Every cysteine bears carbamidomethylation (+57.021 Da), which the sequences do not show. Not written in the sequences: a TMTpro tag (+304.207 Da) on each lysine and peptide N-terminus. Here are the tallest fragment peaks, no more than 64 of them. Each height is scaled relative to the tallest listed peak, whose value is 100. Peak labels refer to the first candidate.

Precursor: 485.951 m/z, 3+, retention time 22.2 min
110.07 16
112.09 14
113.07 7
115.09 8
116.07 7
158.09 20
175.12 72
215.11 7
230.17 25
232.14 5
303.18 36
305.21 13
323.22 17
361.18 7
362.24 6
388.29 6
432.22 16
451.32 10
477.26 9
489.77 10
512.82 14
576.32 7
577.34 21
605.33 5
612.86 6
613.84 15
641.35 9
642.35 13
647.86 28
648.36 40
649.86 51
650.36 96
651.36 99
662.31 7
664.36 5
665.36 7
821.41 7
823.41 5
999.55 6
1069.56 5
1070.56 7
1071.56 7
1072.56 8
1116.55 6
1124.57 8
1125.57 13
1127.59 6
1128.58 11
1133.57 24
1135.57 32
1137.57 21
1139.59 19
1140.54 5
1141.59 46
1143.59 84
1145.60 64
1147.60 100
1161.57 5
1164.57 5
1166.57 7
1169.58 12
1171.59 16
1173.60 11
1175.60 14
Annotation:
- Imm-R-NH3, 112.09
- y1-NH3, 158.09
- y1, 175.12
- y2-NH3, 215.11
- y2, 232.14
- y3, 303.18
- tag ion, 305.21
- b1, 362.24
- y4, 432.22
- b4++, 512.82
- b5++, 577.34
- b6++, 612.86
- y6, 662.31
ID: GKTEEAGR
How sure: 0.99
PTMs: only the fixed ones
Molecular formula: C49[13C]14H108N14[15N]4O20
Calculated mass: 1454.8338 Da
Bonds covered: 6 of 7
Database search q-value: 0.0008
Observed mass: 1454.831 Da
Order taken from the database: T3-E4

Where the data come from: Species of origin: Homo sapiens. Protease for the digest: trypsin. Run on Orbitrap Exploris 480, fragmented with HCD.